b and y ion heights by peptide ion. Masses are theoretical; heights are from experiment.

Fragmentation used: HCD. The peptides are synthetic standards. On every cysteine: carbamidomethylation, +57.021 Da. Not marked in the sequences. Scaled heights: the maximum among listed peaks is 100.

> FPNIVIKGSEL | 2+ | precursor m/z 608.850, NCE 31
132.102 12 y(1);
245.128 30 b(2);
359.171 30 b(3);
472.255 18 b(4);
478.782 7 b(9)++;
533.293 55 y(5);
535.316 100 y(10)++;
543.303 8 b(10)++;
571.324 12 b(5);
646.377 56 y(6);
684.408 9 b(6);
745.445 85 y(7);
858.529 35 y(8);
972.572 50 y(9);
1069.625 9 y(10)

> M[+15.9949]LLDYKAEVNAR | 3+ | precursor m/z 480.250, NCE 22
261.127 17 b(2);
360.199 6 y(3);
374.211 10 b(3);
394.225 6 y(7)++;
475.756 56 y(8)++;
489.238 12 b(4);
490.742 2 b(8)++;
533.270 42 y(9)++;
588.310 8 y(5);
589.812 100 y(10)++;
646.354 17 y(11)++;
659.347 15 y(6)

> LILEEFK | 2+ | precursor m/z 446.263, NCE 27
147.113 4 y(1);
227.175 22 b(2);
294.181 15 y(2);
333.179 2 y(5)++;
389.721 1 y(6)++;
423.224 8 y(3);
552.266 11 y(4);
665.350 100 y(5);
778.435 16 y(6)